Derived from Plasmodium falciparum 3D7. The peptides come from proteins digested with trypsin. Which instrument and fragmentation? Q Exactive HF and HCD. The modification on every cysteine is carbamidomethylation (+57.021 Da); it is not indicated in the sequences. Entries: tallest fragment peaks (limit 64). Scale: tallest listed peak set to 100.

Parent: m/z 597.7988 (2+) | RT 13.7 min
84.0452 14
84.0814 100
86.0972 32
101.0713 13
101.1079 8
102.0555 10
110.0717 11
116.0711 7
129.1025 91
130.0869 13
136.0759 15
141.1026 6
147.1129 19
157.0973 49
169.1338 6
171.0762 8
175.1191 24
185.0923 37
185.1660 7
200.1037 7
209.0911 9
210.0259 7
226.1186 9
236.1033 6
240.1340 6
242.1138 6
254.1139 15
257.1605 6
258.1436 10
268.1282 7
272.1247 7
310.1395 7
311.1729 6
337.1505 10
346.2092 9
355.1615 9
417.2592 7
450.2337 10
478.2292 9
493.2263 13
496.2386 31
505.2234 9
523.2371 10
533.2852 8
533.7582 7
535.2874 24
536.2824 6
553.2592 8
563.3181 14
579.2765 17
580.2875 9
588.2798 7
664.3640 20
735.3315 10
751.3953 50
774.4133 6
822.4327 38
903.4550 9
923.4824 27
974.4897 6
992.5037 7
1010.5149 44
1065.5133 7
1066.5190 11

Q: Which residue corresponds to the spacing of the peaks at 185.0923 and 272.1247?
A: It works out to 87.0324, which fits serine (S) (residue mass 87.0320).

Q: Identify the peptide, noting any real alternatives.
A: SPSTASTSTSLR (99%)

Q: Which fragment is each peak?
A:
y1: 175.1191
y5: 563.3181
y6: 664.3640
y7: 751.3953
y8: 822.4327
y9: 923.4824
y10: 1010.5149
b2: 185.0923
b3: 272.1247
y10-18: 992.5037
b3-18: 254.1139
b4-18: 355.1615
a2: 157.0973
Imm-L/I: 86.0972